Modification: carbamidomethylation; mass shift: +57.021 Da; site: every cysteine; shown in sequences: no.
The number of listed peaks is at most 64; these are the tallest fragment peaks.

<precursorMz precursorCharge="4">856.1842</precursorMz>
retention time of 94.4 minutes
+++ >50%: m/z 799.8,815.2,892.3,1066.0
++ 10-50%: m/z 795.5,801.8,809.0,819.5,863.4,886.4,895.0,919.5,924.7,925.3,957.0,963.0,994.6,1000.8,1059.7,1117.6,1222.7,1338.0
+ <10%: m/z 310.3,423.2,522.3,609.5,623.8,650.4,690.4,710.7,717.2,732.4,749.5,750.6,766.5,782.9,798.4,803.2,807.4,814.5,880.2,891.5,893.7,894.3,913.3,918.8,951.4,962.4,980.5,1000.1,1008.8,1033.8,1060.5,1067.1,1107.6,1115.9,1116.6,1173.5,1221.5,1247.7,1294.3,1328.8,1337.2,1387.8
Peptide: NLPVILVSGSPNTNDLSSGHLLHHTLGTHDFE [very high]
Mods: none | Chemical formula: C150H233N43O49 | Precursor mass error: +0.4 ppm | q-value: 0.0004 | Protein match: Probable pyruvate decarboxylase Pdc101 (pdc101, Q92345) | Position in protein: 97-128
Assigned peaks: 650.4 b6, 732.4 b7-NH3, 749.5 b7, 807.4 y14²⁺, 809.0 b16-H2O²⁺ or y22-H2O³⁺, 815.2 y22³⁺, 819.5 b8-NH3, 893.7 b9, 894.3 y16²⁺, 919.5 y8, 951.4 y17²⁺, 980.5 b10, 1008.8 y18²⁺, 1059.7 b11-H2O or y30-H2O³⁺, 1221.5 y22²⁺, 1337.2 y25²⁺, 1387.8 b27²⁺

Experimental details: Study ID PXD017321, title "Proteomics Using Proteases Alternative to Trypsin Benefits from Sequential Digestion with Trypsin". The sample analysed here came from Schizosaccharomyces pombe OY26. Instrument: LTQ Orbitrap Elite; fragmentation: CID. Fragments were measured at unit resolution, so match them within 0.5 m/z.